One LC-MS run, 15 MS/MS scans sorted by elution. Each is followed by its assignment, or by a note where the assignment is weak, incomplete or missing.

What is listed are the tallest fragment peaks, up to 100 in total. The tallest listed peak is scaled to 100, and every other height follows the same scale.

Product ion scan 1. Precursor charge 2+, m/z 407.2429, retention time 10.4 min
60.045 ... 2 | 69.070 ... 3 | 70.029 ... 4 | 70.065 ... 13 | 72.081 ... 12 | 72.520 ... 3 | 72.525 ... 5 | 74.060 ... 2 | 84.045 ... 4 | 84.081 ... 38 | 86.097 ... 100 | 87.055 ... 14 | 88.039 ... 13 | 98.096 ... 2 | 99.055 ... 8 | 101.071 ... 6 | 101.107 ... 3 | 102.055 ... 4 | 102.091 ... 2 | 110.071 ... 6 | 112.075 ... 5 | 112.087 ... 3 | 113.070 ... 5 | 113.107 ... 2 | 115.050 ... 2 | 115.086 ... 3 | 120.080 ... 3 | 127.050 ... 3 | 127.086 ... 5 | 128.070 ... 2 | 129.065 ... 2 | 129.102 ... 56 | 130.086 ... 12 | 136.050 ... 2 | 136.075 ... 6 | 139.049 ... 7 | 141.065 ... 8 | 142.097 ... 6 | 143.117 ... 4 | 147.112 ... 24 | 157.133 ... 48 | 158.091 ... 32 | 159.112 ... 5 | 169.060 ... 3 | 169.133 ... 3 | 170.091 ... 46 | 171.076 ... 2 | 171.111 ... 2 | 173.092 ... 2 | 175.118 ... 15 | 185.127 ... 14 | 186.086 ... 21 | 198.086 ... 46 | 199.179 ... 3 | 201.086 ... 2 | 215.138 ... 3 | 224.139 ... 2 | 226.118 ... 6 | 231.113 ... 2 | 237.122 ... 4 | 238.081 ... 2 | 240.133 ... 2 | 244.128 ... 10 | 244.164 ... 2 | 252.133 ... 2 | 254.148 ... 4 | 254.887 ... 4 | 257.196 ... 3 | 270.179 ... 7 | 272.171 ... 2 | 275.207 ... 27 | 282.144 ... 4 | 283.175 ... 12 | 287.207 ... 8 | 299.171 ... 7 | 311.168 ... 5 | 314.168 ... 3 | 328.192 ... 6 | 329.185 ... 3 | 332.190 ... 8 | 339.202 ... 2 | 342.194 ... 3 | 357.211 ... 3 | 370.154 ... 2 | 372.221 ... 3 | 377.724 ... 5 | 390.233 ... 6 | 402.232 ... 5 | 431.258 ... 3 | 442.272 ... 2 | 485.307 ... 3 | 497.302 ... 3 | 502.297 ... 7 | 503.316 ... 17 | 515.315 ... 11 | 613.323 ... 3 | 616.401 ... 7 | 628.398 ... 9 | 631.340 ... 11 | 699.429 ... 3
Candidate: not identified
A peptide near this m/z would explain some peaks: ALEAVGQK (2+), giving y1 = 147.112 | b2 = 185.127 | b3 = 314.168 | y3 = 332.190 | y4 = 431.258 | y5 = 502.297 | y6 = 631.340

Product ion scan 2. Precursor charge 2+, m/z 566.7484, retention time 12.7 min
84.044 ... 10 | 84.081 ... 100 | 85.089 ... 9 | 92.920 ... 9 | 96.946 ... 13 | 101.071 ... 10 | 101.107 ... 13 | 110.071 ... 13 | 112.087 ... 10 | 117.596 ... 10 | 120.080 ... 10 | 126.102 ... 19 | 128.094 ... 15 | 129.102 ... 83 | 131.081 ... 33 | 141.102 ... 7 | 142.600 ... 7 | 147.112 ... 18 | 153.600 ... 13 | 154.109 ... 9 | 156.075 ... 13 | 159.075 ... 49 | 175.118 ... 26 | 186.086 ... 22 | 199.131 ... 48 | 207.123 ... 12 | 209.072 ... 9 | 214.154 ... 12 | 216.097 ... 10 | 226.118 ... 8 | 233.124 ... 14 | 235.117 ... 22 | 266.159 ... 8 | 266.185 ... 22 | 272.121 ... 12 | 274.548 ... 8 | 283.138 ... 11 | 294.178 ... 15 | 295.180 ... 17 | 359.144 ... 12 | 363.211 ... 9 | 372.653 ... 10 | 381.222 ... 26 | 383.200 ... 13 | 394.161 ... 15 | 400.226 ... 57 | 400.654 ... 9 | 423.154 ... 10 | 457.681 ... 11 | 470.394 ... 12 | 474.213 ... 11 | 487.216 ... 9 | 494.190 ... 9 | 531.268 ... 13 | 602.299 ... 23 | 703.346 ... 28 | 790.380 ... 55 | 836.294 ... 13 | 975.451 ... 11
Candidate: no peptide assigned

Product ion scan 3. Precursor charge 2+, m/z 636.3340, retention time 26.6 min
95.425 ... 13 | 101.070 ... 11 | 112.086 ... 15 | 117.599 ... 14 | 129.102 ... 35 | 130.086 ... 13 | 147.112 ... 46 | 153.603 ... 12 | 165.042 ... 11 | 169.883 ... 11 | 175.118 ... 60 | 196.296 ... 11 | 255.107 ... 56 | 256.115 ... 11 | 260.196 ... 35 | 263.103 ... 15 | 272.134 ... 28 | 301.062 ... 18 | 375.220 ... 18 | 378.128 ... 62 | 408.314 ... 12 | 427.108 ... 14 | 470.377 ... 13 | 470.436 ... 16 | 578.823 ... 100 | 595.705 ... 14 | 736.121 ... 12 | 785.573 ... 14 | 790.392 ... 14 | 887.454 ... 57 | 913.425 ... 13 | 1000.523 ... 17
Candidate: DRIPTSENIAR, probability 0.95
Calculated mass: 1270.6630 Da
Bond coverage: 6 of 10
Organism: Nitrospira moscoviensis
Assignments: imm. R-NH3 = 112.086 | y1 = 175.118 | b2-NH3 = 255.107 | b2 = 272.134 | y10 2+ = 578.823 | y7 = 790.392 | y8 = 887.454 | b8 = 913.425 | y9 = 1000.523

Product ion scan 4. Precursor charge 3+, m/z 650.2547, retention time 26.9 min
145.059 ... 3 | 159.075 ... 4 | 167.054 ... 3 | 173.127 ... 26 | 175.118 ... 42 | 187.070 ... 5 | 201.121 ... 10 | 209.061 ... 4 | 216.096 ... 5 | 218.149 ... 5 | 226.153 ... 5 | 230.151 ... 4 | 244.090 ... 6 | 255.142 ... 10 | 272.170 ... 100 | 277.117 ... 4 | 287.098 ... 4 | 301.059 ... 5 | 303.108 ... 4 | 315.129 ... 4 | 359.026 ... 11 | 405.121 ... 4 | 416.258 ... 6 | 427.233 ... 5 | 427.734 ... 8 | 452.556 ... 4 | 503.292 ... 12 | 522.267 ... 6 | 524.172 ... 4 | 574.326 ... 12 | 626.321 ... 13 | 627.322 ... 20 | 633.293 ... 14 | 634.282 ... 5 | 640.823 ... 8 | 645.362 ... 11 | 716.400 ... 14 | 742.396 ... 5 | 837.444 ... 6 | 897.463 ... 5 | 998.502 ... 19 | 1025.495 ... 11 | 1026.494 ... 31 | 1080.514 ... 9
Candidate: unknown

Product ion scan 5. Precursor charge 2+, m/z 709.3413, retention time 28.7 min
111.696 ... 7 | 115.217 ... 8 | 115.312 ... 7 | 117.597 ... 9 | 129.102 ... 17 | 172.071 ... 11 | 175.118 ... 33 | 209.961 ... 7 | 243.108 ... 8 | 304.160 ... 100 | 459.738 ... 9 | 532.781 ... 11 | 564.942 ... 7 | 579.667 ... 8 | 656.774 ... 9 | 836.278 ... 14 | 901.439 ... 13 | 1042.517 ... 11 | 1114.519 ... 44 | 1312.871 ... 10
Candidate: GNAQEPFRVDER, probability 0.90
Calculated mass: 1416.6746 Da
Bond coverage: 5 of 11
Organism: Nitrospira moscoviensis
Assignments: b2 = 172.071 | y1 = 175.118 | b3 = 243.108 | y2 = 304.160 | y7 2+ = 459.738 | y7-NH3 = 901.439 | b10 = 1114.519

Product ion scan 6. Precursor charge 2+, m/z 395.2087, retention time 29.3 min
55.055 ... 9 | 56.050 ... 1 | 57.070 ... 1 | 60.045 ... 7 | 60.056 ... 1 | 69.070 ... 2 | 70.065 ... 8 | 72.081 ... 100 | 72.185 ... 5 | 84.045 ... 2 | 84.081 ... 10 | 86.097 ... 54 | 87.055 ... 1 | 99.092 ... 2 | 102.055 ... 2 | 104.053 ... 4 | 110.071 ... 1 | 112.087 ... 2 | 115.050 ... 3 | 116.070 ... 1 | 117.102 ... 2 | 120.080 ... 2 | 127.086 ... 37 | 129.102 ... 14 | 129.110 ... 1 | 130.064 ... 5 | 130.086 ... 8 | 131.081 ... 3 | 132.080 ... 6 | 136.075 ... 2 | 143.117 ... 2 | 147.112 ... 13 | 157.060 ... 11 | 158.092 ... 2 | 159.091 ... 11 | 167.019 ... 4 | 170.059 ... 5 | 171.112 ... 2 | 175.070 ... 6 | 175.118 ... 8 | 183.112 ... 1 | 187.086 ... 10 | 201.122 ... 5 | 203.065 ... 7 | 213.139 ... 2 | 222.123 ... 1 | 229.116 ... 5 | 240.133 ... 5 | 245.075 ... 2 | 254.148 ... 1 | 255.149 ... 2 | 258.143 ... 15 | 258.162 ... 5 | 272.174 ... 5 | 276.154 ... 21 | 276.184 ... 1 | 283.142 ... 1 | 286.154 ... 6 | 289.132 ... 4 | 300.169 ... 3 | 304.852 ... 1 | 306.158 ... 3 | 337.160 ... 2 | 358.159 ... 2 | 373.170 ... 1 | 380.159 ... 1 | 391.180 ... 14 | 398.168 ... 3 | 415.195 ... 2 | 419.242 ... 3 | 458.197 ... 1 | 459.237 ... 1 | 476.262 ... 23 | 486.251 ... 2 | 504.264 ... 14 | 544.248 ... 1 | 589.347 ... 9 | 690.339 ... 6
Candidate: unidentified

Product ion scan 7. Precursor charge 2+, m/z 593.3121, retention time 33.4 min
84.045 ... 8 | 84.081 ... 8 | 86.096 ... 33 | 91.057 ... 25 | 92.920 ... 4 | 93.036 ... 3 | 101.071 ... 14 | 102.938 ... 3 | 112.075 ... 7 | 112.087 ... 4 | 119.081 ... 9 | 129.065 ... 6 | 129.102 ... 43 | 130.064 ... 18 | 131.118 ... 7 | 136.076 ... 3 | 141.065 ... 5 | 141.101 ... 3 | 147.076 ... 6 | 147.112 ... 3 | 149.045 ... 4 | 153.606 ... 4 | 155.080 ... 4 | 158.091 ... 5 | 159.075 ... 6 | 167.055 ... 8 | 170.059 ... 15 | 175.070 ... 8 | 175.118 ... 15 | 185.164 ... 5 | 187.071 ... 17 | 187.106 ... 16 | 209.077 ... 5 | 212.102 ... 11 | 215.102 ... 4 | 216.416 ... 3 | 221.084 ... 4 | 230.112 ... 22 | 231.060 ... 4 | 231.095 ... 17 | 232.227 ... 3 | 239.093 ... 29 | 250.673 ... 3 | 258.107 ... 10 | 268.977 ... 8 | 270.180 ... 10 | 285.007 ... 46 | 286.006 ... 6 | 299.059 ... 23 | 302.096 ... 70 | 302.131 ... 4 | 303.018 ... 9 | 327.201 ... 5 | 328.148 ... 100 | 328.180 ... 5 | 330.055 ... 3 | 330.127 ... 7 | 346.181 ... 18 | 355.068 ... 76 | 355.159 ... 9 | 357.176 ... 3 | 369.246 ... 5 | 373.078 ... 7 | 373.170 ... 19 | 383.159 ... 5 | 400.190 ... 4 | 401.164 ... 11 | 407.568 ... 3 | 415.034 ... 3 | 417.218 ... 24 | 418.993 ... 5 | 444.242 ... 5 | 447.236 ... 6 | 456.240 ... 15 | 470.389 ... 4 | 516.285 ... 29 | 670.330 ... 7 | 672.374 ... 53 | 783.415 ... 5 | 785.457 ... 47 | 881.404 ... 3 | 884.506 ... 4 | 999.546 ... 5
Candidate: no peptide assigned

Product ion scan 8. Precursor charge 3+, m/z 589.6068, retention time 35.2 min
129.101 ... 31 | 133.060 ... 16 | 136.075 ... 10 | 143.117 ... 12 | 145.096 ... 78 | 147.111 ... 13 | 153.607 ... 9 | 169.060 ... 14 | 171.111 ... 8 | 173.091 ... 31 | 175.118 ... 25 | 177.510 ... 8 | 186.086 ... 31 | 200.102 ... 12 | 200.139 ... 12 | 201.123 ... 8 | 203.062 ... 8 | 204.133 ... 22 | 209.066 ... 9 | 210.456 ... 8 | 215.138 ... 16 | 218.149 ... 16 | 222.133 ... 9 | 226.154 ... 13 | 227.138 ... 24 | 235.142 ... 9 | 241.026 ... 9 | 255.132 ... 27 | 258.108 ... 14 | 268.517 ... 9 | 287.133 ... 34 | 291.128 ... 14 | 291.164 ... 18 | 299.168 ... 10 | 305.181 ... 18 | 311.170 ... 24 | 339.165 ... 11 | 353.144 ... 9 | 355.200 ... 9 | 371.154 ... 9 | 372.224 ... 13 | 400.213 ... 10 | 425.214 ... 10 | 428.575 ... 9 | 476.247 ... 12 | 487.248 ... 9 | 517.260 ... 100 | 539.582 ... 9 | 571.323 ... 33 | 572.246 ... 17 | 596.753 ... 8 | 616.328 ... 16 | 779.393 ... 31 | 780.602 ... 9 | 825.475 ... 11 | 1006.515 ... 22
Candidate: unidentified
A peptide near this m/z would explain some peaks: TAGGIYVPDSAK (2+), giving y1 = 147.111 | b2 = 173.091 | y2 = 218.149 | b4 = 287.133 | y3 = 305.181 | y5 = 517.260 | y6 = 616.328 | y7 = 779.393 | y10 = 1006.515

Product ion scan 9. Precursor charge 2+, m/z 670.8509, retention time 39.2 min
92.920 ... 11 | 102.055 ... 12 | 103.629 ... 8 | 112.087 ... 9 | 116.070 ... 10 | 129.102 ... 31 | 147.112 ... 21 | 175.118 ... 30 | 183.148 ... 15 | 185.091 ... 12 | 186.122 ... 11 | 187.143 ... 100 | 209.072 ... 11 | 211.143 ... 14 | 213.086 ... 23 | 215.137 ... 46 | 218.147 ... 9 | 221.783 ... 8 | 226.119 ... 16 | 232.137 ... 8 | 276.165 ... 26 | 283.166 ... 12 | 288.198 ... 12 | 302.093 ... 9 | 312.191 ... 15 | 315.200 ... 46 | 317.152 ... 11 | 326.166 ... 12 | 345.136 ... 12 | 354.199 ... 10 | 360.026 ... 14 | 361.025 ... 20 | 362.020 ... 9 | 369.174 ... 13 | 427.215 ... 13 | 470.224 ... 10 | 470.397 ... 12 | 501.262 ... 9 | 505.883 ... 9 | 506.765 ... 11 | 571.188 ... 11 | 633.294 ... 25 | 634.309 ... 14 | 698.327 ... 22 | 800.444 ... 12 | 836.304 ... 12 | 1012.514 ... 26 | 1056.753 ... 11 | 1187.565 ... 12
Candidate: no peptide assigned

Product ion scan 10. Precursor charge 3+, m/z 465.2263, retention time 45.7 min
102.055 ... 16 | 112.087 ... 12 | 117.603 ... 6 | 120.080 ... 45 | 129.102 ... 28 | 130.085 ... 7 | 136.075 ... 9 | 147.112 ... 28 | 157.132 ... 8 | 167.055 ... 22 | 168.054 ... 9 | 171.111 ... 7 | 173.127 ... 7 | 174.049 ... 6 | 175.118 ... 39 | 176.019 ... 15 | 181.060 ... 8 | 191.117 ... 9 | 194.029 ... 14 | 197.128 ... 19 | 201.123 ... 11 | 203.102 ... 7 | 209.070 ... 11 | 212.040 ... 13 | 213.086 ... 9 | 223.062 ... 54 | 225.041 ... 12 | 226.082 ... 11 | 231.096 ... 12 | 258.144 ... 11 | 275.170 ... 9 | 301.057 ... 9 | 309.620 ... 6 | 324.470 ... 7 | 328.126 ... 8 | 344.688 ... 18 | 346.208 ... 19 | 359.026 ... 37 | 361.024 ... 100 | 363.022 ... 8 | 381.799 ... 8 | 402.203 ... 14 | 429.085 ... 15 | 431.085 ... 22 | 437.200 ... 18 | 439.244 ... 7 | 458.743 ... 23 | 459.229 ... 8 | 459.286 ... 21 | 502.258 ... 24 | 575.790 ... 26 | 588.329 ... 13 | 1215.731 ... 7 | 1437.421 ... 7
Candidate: ENFSIDRELDR, probability 0.99
Calculated mass: 1392.6634 Da
Bond coverage: 6 of 10
Organism: Nitrospira moscoviensis
Assignments: a1 = 102.055 | imm. R-NH3 = 112.087 | imm. F = 120.080 | y1 = 175.118 | b2-H2O = 226.082 | y5 2+ = 344.688 | y6 2+ = 402.203 | y7 2+ = 458.743 | y8 2+ = 502.258 | y9 2+ = 575.790

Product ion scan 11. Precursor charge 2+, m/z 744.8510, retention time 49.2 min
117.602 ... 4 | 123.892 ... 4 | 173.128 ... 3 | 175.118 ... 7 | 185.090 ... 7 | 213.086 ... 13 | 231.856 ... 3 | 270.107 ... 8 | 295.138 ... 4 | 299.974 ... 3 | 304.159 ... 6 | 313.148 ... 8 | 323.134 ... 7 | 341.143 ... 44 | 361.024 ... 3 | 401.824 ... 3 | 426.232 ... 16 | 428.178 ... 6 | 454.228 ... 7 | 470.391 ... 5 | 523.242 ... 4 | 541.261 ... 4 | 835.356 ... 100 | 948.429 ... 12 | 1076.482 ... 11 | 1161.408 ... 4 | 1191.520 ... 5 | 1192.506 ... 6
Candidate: LSPDGAIPSSMEER, probability 0.90
Calculated mass: 1487.6926 Da
Bond coverage: 6 of 13
Organism: Nitrospira moscoviensis
Assignments: a2 = 173.128 | y1 = 175.118 | internal SP = 185.090 | internal PD = 213.086 | internal PDG = 270.107 | y2 = 304.159 | internal PDGA = 341.143 | internal PDGAI = 454.228 | b6-H2O = 523.242 | b6 = 541.261 | y7 = 835.356 | y8 = 948.429 | y10 = 1076.482 | y11 = 1191.520

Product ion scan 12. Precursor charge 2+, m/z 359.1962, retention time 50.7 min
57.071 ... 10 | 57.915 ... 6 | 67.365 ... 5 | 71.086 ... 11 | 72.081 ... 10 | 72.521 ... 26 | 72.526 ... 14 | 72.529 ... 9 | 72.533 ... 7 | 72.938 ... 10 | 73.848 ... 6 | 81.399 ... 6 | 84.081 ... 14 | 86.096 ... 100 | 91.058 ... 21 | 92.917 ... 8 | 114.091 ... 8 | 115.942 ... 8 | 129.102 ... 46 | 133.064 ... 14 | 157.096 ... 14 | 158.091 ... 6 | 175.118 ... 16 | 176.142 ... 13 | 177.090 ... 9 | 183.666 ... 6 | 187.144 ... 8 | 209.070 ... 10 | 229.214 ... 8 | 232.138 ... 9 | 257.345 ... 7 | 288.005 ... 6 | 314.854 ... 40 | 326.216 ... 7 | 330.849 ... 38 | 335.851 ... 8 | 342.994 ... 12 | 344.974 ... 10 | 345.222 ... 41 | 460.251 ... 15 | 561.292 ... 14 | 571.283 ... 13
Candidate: none found

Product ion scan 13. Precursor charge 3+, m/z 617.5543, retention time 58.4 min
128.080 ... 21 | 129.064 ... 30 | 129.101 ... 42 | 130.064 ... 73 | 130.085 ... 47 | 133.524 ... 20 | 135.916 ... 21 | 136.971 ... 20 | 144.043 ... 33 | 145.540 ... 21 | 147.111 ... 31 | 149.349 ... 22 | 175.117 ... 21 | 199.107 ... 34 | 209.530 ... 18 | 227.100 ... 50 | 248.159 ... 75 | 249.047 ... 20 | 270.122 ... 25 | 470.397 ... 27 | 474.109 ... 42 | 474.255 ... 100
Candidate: unknown

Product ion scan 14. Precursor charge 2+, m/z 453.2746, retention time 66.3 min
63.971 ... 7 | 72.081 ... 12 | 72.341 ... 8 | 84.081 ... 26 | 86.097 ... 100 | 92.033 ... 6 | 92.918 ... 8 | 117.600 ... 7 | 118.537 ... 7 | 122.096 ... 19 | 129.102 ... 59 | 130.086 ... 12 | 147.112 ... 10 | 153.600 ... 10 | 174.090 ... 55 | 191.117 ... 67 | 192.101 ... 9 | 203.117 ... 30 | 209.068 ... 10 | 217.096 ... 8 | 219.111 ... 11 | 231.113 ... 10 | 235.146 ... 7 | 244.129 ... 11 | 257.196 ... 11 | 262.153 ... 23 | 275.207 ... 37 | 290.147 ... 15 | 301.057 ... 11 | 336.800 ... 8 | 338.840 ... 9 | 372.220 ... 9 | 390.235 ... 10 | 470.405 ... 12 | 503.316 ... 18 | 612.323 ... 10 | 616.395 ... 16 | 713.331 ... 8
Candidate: no peptide assigned

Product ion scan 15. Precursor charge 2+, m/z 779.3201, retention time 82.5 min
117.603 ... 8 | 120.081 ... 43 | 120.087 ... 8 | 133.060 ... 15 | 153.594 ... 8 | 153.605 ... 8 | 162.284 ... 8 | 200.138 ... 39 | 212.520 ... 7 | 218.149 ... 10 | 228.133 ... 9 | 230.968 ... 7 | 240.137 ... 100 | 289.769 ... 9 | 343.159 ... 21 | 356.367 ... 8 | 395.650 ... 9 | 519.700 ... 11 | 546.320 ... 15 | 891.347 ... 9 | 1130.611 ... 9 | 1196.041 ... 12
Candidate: no peptide assigned

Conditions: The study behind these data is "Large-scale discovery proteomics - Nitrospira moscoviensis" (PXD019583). The sample was prepared from Nitrospira moscoviensis. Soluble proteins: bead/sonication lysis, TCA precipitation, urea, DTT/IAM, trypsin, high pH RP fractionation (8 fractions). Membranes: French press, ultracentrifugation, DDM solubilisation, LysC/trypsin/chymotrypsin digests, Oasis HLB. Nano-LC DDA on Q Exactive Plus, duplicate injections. Sample conditions: run type: fraction series; strain: M-1; genome: NZ_CP011801.1; material: cells; medium: NOB mineral salts medium with nitrite; setting: membrane bioreactor, steady state; extract: soluble protein fraction, high pH reversed-phase fractionated; fraction: high pH fraction 2. Enzyme used for proteolysis: trypsin.